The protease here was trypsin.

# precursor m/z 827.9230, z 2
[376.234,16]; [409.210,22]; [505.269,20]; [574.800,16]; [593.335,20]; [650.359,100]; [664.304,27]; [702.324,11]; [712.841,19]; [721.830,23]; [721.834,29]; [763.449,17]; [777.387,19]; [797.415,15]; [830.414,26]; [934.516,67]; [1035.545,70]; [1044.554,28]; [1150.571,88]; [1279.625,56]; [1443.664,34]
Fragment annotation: y5 (650.359), y10 (1150.571), y9 (1035.545), y8 (934.516), y11 (1279.625), b4 (505.269), y4 (593.335), y12-H2O^2 (712.841), y6 (763.449)
Proposed peptides:
#1 VLYEDTGNIGK(+56.03)AYR	very likely
Modifications: propionylation on K11
Molecular formula: C74H115N19O24
Share of listed intensity explained: 63%
Backbone bonds with an ion: 7 of 13
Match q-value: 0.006
Neutral mass: 1653.831 Da